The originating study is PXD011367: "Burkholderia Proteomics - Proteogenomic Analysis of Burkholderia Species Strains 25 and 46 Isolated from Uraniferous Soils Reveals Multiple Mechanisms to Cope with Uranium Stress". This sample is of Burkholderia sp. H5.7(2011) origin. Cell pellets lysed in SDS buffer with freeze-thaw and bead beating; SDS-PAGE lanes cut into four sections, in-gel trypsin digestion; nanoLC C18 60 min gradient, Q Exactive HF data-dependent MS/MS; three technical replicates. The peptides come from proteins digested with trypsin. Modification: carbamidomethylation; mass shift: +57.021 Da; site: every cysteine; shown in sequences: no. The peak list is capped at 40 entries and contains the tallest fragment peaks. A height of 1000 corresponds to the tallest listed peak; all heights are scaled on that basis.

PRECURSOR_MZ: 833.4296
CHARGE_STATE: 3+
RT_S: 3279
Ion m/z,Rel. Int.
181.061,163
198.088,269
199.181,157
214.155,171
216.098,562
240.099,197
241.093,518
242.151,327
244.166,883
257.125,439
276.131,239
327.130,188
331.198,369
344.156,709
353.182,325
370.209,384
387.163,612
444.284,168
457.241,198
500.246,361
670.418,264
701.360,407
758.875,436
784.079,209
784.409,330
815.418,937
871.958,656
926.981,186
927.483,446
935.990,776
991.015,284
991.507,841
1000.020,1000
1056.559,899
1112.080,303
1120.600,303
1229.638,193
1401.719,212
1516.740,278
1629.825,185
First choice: [+43.0058]-SQQLQQIIDTAWENRAELSPK 0.50
Annotated peaks:
  214.16 internal QL-CO
  241.09 b(2)-H2O
  242.15 internal QL
  244.17 y(2)
  257.13 internal QQ
  331.20 y(3)
  370.21 internal QQL
  387.16 b(3)
  444.28 y(4)
  500.25 b(4)
  701.36 y(12)++
  758.88 y(13)++
  815.42 y(14)++
  871.96 y(15)++
  926.98 y(16)-H2O++
  927.48 y(16)-NH3++
  935.99 y(16)++
  991.02 y(17)-H2O++
  991.51 y(17)-NH3++
  1000.02 y(17)++
  1056.56 y(18)++
  1112.08 y(19)-NH3++
  1120.60 y(19)++
  1229.64 y(10)
  1401.72 y(12)
  1516.74 y(13)
  1629.83 y(14)